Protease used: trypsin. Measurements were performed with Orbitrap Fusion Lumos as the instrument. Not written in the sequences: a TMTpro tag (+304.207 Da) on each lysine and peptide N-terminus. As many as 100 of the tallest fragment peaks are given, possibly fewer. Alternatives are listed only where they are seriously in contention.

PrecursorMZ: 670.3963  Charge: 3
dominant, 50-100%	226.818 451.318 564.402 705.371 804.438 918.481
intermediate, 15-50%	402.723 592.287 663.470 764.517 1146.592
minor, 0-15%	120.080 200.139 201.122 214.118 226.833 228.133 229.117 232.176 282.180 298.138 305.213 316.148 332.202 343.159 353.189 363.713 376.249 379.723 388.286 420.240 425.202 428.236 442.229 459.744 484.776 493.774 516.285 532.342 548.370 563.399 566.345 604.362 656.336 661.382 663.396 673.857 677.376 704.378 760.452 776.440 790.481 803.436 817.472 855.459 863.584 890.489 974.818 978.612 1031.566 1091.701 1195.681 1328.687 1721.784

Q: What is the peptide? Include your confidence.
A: DGDIVNIDVTVIK (near certain, 99%)

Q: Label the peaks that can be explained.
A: 451.318 y1 | 564.402 y2 | 663.470 y3 | 764.517 y4 | 863.584 y5 | 978.612 y6 | 1091.701 y7 | 420.240 b1 | 592.287 b3 | 705.371 b4 | 804.438 b5 | 918.481 b6 | 1031.566 b7 | 1146.592 b8 | 1328.687 b10-H2O | 677.376 a4 | 776.440 a5 | 890.489 a6 | 200.139 NI-CO internal | 201.122 VT internal | 214.118 VN internal | 228.133 NI internal | 229.117 DI internal | 298.138 DVT-H2O internal | 316.148 DVT internal | 343.159 NID internal | 442.229 DIVN internal | 305.213 tag ion

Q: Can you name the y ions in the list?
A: y1, y2, y3, y4, y5, y6 and y7.